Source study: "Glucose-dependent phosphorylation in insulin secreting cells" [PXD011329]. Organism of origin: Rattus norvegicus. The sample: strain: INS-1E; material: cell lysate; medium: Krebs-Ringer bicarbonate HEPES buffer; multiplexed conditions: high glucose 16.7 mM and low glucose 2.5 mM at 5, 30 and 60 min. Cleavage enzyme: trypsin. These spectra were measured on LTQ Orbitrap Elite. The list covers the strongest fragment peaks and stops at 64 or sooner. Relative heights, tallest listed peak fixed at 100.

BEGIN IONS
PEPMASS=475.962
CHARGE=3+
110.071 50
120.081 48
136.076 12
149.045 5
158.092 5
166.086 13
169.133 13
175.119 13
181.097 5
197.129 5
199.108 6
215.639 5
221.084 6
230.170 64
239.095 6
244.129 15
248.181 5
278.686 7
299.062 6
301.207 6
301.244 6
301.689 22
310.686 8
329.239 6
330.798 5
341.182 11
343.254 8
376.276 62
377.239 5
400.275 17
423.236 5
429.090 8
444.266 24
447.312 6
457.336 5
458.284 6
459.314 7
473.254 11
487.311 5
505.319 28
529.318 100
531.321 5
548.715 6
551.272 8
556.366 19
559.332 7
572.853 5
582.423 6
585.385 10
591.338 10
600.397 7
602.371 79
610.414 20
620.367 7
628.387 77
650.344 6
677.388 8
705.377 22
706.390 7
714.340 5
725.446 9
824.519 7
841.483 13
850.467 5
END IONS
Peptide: (+229.16)-ALDVPVPEK(+229.16)
Probability correct: 99%
Could also be: nothing close
Share of listed intensity explained: 46% | Bonds covered: 7 of 8 | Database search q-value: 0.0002 | Source protein: Fibronectin type III and SPRY domain containing 1-like (Fsd1l, A0A0G2JZ60) | Position in protein: 421-429 | Species: Rattus norvegicus | Measured neutral mass: 1424.864 Da | Order taken from the database: L2-D3
Ion assignments: 376.276 y1, 505.319 y2, 602.371 y3, 301.689 y3^2, 301.207 b1, 529.318 b3, 628.387 b4, 725.446 b5, 487.311 y2-H2O, 600.397 a4, 230.170 tag ion